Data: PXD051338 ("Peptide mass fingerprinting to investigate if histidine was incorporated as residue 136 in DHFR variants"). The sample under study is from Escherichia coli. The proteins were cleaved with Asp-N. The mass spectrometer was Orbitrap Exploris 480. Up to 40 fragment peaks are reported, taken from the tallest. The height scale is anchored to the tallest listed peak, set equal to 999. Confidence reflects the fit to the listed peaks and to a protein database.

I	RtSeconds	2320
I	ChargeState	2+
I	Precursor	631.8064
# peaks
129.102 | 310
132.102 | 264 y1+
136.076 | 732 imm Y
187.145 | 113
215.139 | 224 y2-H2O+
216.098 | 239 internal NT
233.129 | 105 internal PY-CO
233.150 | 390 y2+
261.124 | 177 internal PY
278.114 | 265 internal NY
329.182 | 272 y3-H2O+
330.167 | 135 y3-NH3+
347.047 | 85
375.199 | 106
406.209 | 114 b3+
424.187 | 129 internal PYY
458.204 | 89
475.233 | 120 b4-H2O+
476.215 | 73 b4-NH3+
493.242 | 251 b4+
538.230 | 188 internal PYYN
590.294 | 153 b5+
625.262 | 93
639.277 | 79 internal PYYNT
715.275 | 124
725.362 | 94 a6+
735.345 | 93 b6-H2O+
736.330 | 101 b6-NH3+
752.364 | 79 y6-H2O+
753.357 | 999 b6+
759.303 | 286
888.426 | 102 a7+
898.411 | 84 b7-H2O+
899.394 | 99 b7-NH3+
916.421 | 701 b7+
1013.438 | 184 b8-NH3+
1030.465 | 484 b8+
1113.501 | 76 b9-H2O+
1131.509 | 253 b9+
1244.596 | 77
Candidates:
  KNYSPYYNTI (0.99)
Modifications: none
Elemental formula: C59H83N13O18
Calculated mass: 1261.5979 Da
Precursor error: +0.3 ppm
Intensity explained: 85%
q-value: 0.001
Protein: Keratin, type I cytoskeletal 9 (KRT9, P35527)
Taxon: Homo sapiens
Order not fixed by the main ion series: K1-Y3